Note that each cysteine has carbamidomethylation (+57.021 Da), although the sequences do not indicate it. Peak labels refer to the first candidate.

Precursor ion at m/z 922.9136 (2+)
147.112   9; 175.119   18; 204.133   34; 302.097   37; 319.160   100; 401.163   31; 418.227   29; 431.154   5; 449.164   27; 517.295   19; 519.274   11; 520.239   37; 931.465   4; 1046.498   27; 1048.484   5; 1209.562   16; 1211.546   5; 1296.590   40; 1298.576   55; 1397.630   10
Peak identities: y1+ at 147.11; y2+ at 204.13; y3+ at 319.16; y4+ at 418.23; y5+ at 517.30; y9+ at 931.47; y10+ at 1046.50; y11+ at 1209.56; y12+ at 1296.59; b4+ at 449.16; b4-H2O+ at 431.15; DGE internal at 302.10; DGEV internal at 401.16
Proposed peptides: {"FDGEVSYDDEGIVVDGK with an M+1 precursor": "highly likely"}
Monoisotopic mass: 1842.8160 Da

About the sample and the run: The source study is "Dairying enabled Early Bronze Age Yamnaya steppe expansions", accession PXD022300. Conditions of this sample: organism: Homo sapiens; material: dental calculus (ancient). Proteins were digested with trypsin. MS instrument: Q Exactive HF.